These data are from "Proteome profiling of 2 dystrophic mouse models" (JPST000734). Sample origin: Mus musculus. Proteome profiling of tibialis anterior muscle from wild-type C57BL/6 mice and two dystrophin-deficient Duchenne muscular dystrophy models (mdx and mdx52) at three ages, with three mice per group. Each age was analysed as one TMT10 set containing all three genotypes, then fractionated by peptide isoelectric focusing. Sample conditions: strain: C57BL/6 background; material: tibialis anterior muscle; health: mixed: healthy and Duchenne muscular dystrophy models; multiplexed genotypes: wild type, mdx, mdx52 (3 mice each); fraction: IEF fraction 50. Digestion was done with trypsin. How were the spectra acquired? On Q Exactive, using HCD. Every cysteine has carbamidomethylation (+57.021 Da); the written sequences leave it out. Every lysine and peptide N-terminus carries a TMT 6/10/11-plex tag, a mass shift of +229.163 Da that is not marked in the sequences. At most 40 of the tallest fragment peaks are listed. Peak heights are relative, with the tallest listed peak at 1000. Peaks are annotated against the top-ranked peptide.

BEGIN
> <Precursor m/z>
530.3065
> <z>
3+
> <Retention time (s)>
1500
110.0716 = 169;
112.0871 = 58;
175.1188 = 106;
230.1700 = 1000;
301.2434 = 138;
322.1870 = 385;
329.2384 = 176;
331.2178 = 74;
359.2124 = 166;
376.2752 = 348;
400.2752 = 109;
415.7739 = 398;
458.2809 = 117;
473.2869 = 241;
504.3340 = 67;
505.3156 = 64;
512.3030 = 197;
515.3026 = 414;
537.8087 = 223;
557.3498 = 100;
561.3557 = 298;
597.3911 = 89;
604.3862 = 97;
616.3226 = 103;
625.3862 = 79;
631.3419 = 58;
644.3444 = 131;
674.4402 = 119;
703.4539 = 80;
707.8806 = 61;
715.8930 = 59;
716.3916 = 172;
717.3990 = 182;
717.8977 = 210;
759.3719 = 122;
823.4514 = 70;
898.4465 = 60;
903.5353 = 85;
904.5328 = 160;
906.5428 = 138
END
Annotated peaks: y1 = 376.2752 | y2 = 504.3340 | y3 = 561.3557 | y4 = 674.4402 | y5 2+ = 415.7739 | y6 2+ = 473.2869 | y7 2+ = 537.8087 | b1 = 329.2384 | b2 = 400.2752 | b3 = 515.3026 | b4 = 644.3444 | b5 = 759.3719 | b6-NH3 = 898.4465 | a1 = 301.2434 | Imm-R-NH3 = 112.0871 | tag ion = 230.1700
Call: VADEDRLGQK [99%]
Mods: only the fixed ones
Molecular formula: C62[13C]8H119N17[15N]2O22
Theoretical neutral mass: 1587.8986 Da
Intensity explained: 56%
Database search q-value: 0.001
Source protein: CapZ-interacting protein (Rcsd1, Q3UZA1)
Species: Mus musculus
Measured neutral mass: 1587.898 Da
Order taken from the database: none